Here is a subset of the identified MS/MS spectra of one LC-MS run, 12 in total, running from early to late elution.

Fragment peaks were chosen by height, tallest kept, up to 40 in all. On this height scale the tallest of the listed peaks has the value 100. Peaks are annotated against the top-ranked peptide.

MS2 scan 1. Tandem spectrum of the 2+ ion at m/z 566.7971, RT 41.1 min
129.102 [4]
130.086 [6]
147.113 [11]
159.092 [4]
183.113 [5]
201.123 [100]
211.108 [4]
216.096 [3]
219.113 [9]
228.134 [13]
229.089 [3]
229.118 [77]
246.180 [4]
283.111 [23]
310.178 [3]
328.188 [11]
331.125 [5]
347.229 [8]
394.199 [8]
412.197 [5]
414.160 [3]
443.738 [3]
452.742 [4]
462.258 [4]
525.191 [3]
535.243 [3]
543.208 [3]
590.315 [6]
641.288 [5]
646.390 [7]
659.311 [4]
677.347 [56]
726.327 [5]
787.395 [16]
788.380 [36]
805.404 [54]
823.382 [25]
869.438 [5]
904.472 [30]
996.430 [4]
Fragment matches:
ion	m/z
y1 +K	147.113
y2 +V	246.180
y3 +T	347.229
y4 +D	462.258
y5 +Q	590.315
y6 +S	677.347
y7 +Q	805.404
y8 +V	904.472
y8++	452.742
b2 +DL	229.118
b3 +V	328.188
y1-H2O	129.102
y1-NH3	130.086
y7-H2O	787.395
y7-NH3	788.380
y7-H2O++	394.199
y8-H2O++	443.738
b2-H2O	211.108
b3-H2O	310.178
a2	201.123
internal QS	216.096
internal VQ	228.134
internal SQD	331.125
Ranked matches: {"DLVQSQDTVK": "near certain"}
Backbone bonds with an ion: 8 of 9 | Protein match: Uncharacterized protein (RvY_17173-1, A0A1D1W188) | Protein positions: 36-45

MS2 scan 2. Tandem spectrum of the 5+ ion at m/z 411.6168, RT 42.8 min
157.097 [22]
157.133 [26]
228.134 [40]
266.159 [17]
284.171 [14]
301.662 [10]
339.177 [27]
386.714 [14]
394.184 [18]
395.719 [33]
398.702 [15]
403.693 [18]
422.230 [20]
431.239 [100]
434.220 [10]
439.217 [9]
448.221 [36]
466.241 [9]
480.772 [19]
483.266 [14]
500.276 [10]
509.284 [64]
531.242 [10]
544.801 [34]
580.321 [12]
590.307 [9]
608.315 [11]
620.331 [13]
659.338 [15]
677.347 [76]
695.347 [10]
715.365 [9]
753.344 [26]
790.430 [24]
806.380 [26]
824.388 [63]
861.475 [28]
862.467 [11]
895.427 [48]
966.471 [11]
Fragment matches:
ion	m/z
y2 +HK	284.171
y4 +QA	483.266
y5 +H	620.331
y6 +G	677.347
y6++	339.177
y7 +L	790.430
y7++	395.719
y8 +A	861.475
y8++	431.239
y9++ +V	480.772
y10++ +G	509.284
y11++ +A	544.801
y12++ +A	580.321
b5	394.184
b7 +TL	608.315
b8 +S	695.347
b9 +E	824.388
b10 +A	895.427
b10++	448.221
b11 +A	966.471
y2-H2O	266.159
y4-NH3	466.241
y15-NH3++	715.365
b7-H2O	590.307
b9-H2O	806.380
b9-H2O++	403.693
b10-H2O++	439.217
internal GV	157.097
internal AGV	228.134
Ranked matches: {"AAGGHTLSEAAAGVALGHQAHK": "near certain"}
Backbone bonds with an ion: 14 of 21 | Protein match: Glycine zipper domain-containing protein (RvY_10343-1, A0A1D1VCG1) | Protein positions: 118-139

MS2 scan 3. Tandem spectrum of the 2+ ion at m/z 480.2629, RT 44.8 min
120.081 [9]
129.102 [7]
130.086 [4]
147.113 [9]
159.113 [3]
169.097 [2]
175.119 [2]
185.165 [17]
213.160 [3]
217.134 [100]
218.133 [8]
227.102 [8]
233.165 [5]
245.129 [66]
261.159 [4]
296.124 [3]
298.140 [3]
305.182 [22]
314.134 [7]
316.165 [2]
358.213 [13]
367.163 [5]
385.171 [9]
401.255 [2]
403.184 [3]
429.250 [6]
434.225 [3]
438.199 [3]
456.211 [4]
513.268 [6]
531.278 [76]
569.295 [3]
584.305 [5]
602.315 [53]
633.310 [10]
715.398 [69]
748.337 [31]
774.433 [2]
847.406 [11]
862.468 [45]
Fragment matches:
ion	m/z
y1 +K	147.113
y3 +SA	305.182
y4 +E	434.225
y5 +P	531.278
y6 +A	602.315
y7 +I	715.398
y8 +F	862.468
b2 +PF	245.129
b3 +I	358.213
b4 +A	429.250
y1-H2O	129.102
y1-NH3	130.086
y5-H2O	513.268
y6-H2O	584.305
a2	217.134
a4	401.255
internal AP	169.097
internal PE	227.102
internal FI-CO	233.165
internal FI	261.159
internal PES-H2O	296.124
internal APE	298.140
internal PES	314.134
internal APES	385.171
imm. F	120.081
Ranked matches: {"PFIAPESAK": "near certain"}
Backbone bonds with an ion: 7 of 8 | Protein match: LIM zinc-binding domain-containing protein (RvY_08743-1, A0A1D1V724) | Protein positions: 2-10

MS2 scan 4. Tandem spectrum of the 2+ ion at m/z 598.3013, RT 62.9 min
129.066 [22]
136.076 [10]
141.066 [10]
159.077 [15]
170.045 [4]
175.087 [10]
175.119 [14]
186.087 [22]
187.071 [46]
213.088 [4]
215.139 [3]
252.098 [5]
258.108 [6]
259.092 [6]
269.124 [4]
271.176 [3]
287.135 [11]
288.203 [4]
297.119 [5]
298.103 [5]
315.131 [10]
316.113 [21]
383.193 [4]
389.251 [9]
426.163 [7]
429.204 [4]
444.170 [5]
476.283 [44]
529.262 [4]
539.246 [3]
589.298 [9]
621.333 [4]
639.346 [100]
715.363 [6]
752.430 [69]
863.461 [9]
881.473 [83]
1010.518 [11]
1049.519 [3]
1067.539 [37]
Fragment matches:
ion	m/z
y1 +R	175.119
y2 +I	288.203
y3 +T	389.251
y4 +S	476.283
y5 +Y	639.346
y6 +L	752.430
y7 +E	881.473
y8 +E	1010.518
y9 +G	1067.539
b2 +GA	129.066
b3 +G	186.087
b4 +E	315.131
b5 +E	444.170
y2-NH3	271.176
y5-H2O	621.333
y7-H2O	863.461
y9-H2O	1049.519
b4-H2O	297.119
b5-H2O	426.163
b6-H2O	539.246
a4	287.135
precursor-H2O++	589.298
internal GE-CO	159.077
internal GE	187.071
internal TI	215.139
internal AGE	258.108
internal EE	259.092
internal GEE-H2O	298.103
internal GEE	316.113
imm. Y	136.076
Ranked matches: {"GAGEELYSTIR": "near certain"}
Backbone bonds with an ion: 9 of 10 | Protein match: Uncharacterized protein (RvY_01122-1, A0A1D1UMC8) | Protein positions: 332-342

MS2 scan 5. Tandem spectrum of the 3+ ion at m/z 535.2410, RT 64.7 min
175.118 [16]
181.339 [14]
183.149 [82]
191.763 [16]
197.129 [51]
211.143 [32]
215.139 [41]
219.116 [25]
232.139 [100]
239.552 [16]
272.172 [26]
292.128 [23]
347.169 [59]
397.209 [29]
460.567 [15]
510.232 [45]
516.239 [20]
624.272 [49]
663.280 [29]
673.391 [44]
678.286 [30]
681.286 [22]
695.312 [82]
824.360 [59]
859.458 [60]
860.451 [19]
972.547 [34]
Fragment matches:
ion	m/z
y1 +R	175.118
y2 +G	232.139
y3 +D	347.169
y4 +Y	510.232
y5 +N	624.272
y6 +A	695.312
y7 +E	824.360
b5	681.286
y6-NH3	678.286
b4-H2O	516.239
b5-H2O	663.280
a2	215.139
internal YQ	292.128
Ranked matches: {"EIYQM[Oxidation]VEANYDGR": "near certain"}
Backbone bonds with an ion: 8 of 12 | Protein match: GST N-terminal domain-containing protein (RvY_07194, A0A1D1V3V9) | Protein positions: 145-157

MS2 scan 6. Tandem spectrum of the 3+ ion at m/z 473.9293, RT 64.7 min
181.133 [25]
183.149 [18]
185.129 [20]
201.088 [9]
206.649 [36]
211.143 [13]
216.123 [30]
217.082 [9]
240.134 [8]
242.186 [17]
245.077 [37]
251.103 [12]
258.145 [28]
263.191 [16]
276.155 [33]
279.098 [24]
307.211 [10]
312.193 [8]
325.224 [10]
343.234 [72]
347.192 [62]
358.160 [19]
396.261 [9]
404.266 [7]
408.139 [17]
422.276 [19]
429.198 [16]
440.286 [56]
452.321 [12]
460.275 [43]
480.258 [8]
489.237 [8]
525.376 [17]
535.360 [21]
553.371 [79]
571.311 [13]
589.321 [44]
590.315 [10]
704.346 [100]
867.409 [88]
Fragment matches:
ion	m/z
y2 +EK	276.155
y3 +A	347.192
y4 +L	460.275
y5 +E	589.321
y6 +D	704.346
y7 +Y	867.409
b2 +KL	242.186
b3 +T	343.234
b4 +P	440.286
b5 +I	553.371
y2-H2O	258.145
y5-H2O	571.311
b3-H2O	325.224
b4-H2O	422.276
b5-H2O	535.360
a5	525.376
internal PI-CO	183.149
internal LA	185.129
internal AE	201.088
internal PI	211.143
internal DE-CO	217.082
internal DE	245.077
internal YD-CO	251.103
internal YD	279.098
internal LTP	312.193
internal DEL	358.160
internal YDE	408.139
internal DELA	429.198
internal PIYD	489.237
Ranked matches: {"KLTPIYDELAEK": "near certain"}
Backbone bonds with an ion: 9 of 11 | Protein match: Protein disulfide-isomerase (RvY_09956-1, A0A1D1VIZ0) | Protein positions: 410-421

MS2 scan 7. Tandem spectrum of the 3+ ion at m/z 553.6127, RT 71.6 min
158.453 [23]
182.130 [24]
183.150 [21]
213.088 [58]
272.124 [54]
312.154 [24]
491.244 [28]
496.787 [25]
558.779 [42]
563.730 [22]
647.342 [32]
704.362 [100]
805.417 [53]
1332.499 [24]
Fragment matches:
ion	m/z
y5	491.244
y7 +GV	647.342
y8 +G	704.362
y9 +T	805.417
y12++ +PDV	558.779
b3 +GDV	272.124
internal PD	213.088
internal PDV	312.154
Ranked matches: {"GDVLSAPDVTGGVSDAAK": "very likely"}
Backbone bonds with an ion: 6 of 17 | Protein match: MSP domain-containing protein (RvY_18260-1, A0A1D1W540) | Protein positions: 155-172

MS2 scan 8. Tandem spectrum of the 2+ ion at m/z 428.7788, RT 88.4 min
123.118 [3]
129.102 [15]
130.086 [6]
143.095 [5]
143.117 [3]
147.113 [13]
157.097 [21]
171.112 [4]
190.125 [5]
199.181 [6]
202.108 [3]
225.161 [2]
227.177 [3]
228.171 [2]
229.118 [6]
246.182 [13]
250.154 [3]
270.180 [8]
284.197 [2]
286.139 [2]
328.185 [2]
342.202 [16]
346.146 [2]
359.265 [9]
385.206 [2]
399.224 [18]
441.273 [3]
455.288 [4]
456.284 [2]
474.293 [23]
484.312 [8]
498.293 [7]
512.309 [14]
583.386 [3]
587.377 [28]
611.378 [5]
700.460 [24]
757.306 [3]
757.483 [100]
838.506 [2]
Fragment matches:
ion	m/z
y1 +K	147.113
y2 +V	246.182
y3 +L	359.265
y4 +D	474.293
y5 +I	587.377
y6 +L	700.460
y7 +G	757.483
b2 +VG	157.097
b3 +L	270.180
b5 +ID	498.293
b6 +L	611.378
y1-NH3	130.086
y2-H2O	228.171
y4-H2O	456.284
a2	129.102
a6	583.386
internal GL-CO	143.117
internal GL	171.112
internal LI-CO	199.181
internal LI	227.177
internal ID	229.118
internal GLI	284.197
internal DLV	328.185
internal LID	342.202
internal GLID	399.224
internal IDLV	441.273
internal LIDL	455.288
Ranked matches: {"VGLIDLVK": "near certain"}
Backbone bonds with an ion: 7 of 7 | Protein match: Di-N-acetylchitobiase (RvY_18422-1, A0A1D1W5P0) | Protein positions: 164-171

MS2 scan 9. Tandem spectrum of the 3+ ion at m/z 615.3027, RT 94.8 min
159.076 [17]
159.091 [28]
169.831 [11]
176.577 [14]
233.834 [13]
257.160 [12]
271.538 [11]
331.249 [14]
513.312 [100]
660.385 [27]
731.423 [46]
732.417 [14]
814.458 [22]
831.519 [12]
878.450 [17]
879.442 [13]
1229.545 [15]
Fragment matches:
ion	m/z
y4	513.312
y4++	257.160
y5 +F	660.385
y6 +A	731.423
y7 +M[Oxidation]	878.450
b2 +SA	159.076
y7-CH4SO	814.458
Ranked matches: {"SAYDSTLEVM[Oxidation]AFPQIR": "very likely"}
Backbone bonds with an ion: 5 of 15 | Protein match: ATP-citrate synthase (RvY_16160-1, A0A1D1W585) | Protein positions: 580-595

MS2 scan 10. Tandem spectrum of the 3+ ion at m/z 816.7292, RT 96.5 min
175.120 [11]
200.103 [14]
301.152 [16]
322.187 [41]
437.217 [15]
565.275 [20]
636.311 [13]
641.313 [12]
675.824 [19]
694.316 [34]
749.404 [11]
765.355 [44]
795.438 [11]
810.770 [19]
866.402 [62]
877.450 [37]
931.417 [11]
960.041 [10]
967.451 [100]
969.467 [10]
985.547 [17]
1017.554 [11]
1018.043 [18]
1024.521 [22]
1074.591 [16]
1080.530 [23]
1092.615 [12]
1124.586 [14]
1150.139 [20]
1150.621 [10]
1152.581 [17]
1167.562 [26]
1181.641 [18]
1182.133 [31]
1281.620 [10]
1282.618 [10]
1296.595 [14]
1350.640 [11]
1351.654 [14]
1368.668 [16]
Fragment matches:
ion	m/z
y1 +R	175.120
y2 +F	322.187
y3 +D	437.217
y4 +Q	565.275
y5 +E	694.316
y6 +A	765.355
y7 +T	866.402
y8 +T	967.451
y9 +L	1080.530
y10 +S	1167.562
y11 +E	1296.595
b6	636.311
b7 +L	749.404
b8 +Q	877.450
b9 +F	1024.521
b10 +Q	1152.581
b11 +E	1281.620
b11++	641.313
b12 +S	1368.668
b12-H2O	1350.640
b12-H2O++	675.824
a10	1124.586
b11 13C	1282.618
b12-H2O 13C	1351.654
Ranked matches: {"ALQDAHLQFQESLTTAEQDFR": "near certain"}
Backbone bonds with an ion: 15 of 20 | Protein match: SH3 domain-containing protein (RvY_12154-1, A0A1D1VKI9) | Protein positions: 2081-2101

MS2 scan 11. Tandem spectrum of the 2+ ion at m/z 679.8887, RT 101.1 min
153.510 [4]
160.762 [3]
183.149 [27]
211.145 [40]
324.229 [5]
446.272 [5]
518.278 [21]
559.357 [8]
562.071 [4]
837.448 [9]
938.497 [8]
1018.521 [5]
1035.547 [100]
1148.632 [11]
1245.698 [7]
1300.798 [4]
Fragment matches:
ion	m/z
y4	446.272
y5 +L	559.357
y7 +YD	837.448
y8 +T	938.497
y9 +P	1035.547
y9++	518.278
y10 +I	1148.632
b2 +IP	211.145
b3 +I	324.229
y9-NH3	1018.521
a2	183.149
Ranked matches: {"IPIPTYDLLTGR": "near certain"}
Backbone bonds with an ion: 6 of 11 | Protein match: Uncharacterized protein (RvY_11715-1, A0A1D1VLC9) | Protein positions: 292-303

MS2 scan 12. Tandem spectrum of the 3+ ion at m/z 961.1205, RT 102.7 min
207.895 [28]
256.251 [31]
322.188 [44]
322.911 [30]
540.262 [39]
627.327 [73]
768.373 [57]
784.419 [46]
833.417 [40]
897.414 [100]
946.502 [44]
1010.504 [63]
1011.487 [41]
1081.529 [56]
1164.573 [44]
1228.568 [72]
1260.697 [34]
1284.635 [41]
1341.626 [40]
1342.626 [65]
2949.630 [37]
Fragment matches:
ion	m/z
y2 +FR	322.188
y4 +AM[Oxidation]	540.262
y6 +DI	768.373
y7 +E	897.414
y8 +L	1010.504
y9 +A	1081.529
y10 +M[Oxidation]	1228.568
b6	627.327
b13	1284.635
b14 +G	1341.626
y7-CH4SO	833.417
y8-CH4SO	946.502
y10-CH4SO	1164.573
b14 13C	1342.626
Ranked matches: {"FVGSHVGVSIGEDGPSQM[Oxidation]ALEDIAM[Oxidation]FR": "very likely"}
Backbone bonds with an ion: 10 of 26 | Protein match: transketolase (RvY_05085-1, A0A1D1V0K1) | Protein positions: 423-449

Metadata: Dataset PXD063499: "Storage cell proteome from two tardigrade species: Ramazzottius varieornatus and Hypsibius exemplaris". Species listed for the study: Ramazzottius varieornatus and Hypsibius exemplaris. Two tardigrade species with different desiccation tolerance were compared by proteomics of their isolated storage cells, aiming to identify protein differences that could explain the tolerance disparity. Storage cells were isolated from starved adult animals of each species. Experimental condition: material: storage cells; treatment: starved 48 h. The proteins were cleaved with trypsin. Precursors were fragmented using HCD; instrument: Orbitrap Exploris 480.